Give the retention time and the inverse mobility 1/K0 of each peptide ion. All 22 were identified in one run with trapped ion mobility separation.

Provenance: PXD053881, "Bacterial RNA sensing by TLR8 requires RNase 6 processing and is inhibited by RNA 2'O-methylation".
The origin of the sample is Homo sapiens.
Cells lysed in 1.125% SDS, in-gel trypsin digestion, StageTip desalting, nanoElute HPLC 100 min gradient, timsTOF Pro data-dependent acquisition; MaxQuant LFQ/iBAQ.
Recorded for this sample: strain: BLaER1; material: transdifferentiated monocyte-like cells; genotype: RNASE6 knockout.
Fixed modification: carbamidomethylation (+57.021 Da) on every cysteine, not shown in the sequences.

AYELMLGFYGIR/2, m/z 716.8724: 85.1 min, 1/K0 0.999
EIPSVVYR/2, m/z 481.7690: 36.4 min, 1/K0 0.859
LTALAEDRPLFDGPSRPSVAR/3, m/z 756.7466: 51.5 min, 1/K0 0.954
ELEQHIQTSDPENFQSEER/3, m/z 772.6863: 36.6 min, 1/K0 0.885
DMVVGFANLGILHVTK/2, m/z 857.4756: 83.8 min, 1/K0 1.143
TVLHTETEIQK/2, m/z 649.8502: 14.3 min, 1/K0 0.950
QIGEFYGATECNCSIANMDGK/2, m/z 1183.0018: 62.0 min, 1/K0 1.221
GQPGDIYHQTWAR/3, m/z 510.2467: 35.0 min, 1/K0 0.781
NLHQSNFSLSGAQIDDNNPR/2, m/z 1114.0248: 42.5 min, 1/K0 1.188
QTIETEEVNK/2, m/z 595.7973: 12.1 min, 1/K0 0.883
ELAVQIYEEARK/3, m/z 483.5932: 46.0 min, 1/K0 0.772
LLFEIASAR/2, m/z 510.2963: 64.7 min, 1/K0 0.828
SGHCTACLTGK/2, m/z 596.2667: 6.1 min, 1/K0 0.891
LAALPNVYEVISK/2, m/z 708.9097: 77.4 min, 1/K0 0.988
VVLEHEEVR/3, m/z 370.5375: 12.9 min, 1/K0 0.721
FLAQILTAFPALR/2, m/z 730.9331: 90.6 min, 1/K0 1.001
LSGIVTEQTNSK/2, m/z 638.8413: 19.2 min, 1/K0 0.927
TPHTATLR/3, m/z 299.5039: 5.6 min, 1/K0 0.674
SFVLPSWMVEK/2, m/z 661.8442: 80.8 min, 1/K0 0.943
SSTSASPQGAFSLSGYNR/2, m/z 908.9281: 49.2 min, 1/K0 1.069
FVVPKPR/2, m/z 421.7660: 19.3 min, 1/K0 0.813
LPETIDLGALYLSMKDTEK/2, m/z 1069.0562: 84.1 min, 1/K0 1.347